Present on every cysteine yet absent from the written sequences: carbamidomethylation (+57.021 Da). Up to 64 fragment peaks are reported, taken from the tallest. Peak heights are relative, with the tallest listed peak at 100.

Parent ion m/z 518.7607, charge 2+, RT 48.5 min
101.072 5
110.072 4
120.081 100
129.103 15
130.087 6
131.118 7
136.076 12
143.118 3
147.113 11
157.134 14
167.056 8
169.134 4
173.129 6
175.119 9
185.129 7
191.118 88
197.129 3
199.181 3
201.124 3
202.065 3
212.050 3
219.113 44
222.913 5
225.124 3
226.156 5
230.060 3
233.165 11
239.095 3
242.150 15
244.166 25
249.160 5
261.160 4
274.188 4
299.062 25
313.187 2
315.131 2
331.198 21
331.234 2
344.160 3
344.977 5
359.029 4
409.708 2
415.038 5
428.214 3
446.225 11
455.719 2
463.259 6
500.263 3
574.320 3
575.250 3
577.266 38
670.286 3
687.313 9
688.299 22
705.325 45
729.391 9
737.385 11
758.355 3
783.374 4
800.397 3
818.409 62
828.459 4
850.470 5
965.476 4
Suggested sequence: AFLQMDSPK [very strong]
Modifications: none | Calculated monoisotopic mass: 1035.5059 Da | Precursor mass error: +0.9 ppm | Intensity explained: 70% | Bond coverage: 8 of 8 | Taxon: Homo sapiens | Order taken from the database: none
Annotated peaks: 101.072 = imm Q | 120.081 = imm F | 129.103 = y1-H2O | 130.087 = y1-NH3 | 147.113 = y1 | 191.118 = a2 | 219.113 = b2 | 226.156 = y2-H2O | 233.165 = internal-FL-CO | 242.150 = internal-LQ | 244.166 = y2 | 261.160 = internal-FL | 313.187 = y3-H2O | 331.198 = y3 | 344.160 = y6-H2O^2 | 409.708 = y7^2 | 428.214 = y4-H2O | 446.225 = y4 | 577.266 = y5 | 687.313 = y6-H2O | 705.325 = y6 | 800.397 = y7-H2O | 818.409 = y7 | 965.476 = y8

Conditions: Sampled organism(s): Homo sapiens. Conditions of this sample: material: kidney tissue; method: LC-MS/MS, Q Exactive HF. Digestion was done with trypsin. The peptide ions were fragmented by HCD.